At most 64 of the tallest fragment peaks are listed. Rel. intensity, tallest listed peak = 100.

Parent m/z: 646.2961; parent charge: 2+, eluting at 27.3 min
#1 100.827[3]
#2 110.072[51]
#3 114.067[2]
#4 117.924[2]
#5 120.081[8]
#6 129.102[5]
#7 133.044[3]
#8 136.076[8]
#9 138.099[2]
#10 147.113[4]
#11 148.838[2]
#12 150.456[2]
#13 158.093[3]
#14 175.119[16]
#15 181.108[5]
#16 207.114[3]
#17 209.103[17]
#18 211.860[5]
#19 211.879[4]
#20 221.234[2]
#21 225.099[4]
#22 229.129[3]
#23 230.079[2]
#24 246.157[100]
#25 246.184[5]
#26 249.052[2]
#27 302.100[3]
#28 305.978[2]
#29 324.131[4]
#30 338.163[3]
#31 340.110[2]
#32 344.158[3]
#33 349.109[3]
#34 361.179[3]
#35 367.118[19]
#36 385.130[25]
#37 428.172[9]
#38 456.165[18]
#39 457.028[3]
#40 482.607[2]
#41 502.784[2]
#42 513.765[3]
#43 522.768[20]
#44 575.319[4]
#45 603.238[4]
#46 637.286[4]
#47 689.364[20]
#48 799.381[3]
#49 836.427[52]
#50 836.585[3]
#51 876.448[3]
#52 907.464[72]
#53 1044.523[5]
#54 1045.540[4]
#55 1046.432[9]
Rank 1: C[Carbamidomethyl]SHAFNTLDAR
Assignment confidence: 99%
Chemical formula: C53H82N18O18S | Calculated monoisotopic mass: 1290.5775 Da | Precursor mass error: +0.1 ppm | Cleavages seen: 8 of 10 | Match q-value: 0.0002 | Source protein: Glycine--tRNA ligase alpha subunit (glyQ, Q182B9) | Species: Clostridioides difficile | Order not shown by the fragments: C1-S2, T7-L8
Ions assigned:
175.119 y1+
246.157 y2+
361.179 y3+
575.319 y5+
689.364 y6+
836.427 y7+
907.464 y8+
1044.523 y9+
522.768 y9++
385.130 b3+
456.165 b4+
603.238 b5+
1046.432 b9+
158.093 y1-NH3+
229.129 y2-NH3+
344.158 y3-NH3+
513.765 y9-H2O++
367.118 b3-H2O+
133.044 a1+
428.172 a4+
637.286 precursor-H2O++
181.108 internal HA-CO
209.103 internal HA
225.099 internal SH
110.072 Imm-H
120.081 Imm-F

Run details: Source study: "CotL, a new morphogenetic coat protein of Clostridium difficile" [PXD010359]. The sample was prepared from Clostridioides difficile 630. Recorded for this sample: strain: 630; material: spores; extract: total spore proteins, urea 8 M. Proteins were cut into peptides with trypsin. Instrument: Q Exactive HF (fragmentation by HCD).